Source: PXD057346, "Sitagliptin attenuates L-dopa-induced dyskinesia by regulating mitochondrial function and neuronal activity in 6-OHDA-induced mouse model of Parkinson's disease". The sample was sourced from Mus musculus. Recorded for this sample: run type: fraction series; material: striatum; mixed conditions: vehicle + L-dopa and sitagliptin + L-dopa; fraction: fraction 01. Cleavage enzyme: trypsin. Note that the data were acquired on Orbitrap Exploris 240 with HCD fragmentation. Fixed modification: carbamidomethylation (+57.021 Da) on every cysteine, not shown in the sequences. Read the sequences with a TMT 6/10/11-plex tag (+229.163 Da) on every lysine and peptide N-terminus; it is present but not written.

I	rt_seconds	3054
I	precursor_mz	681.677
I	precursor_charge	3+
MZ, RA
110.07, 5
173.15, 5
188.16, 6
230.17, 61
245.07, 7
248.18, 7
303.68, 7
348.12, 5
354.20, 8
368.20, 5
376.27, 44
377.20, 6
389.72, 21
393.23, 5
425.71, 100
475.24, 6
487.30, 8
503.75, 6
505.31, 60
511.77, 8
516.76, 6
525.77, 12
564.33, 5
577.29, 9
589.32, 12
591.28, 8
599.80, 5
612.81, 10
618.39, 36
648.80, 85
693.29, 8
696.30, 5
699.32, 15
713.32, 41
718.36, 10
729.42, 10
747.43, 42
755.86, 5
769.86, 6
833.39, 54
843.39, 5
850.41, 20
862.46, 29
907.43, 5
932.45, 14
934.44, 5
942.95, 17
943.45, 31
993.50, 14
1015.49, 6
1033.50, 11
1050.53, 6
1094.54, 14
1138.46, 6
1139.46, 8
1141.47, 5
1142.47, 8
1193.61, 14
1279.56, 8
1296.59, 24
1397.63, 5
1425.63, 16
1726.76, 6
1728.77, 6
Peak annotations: 376.27: y1; 505.31: y2; 618.39: y3; 747.43: y4; 862.46: y5; 993.50: y6; 1094.54: y7; 1193.61: y8; 393.23: b1; 303.68: b3++; 368.20: b4++; 850.41: b5; 425.71: b5++; 475.24: b6++; 1050.53: b7; 525.77: b7++; 591.28: b8++; 1296.59: b9; 648.80: b9++; 1425.63: b10; 713.32: b10++; 769.86: b11++; 487.30: y2-H2O; 729.42: y4-H2O; 589.32: b3-NH3; 718.36: b4-NH3; 833.39: b5-NH3; 932.45: b6-NH3; 1033.50: b7-NH3; 516.76: b7-H2O++; 1279.56: b9-NH3; 1397.63: a10; 245.07: int. ED; 348.12: int. TMD; 230.17: intact tag
Call: YGREDVTMDEIEK
Match probability: 99%
Calculated monoisotopic mass: 2042.0396 Da
Bond coverage: 11 of 12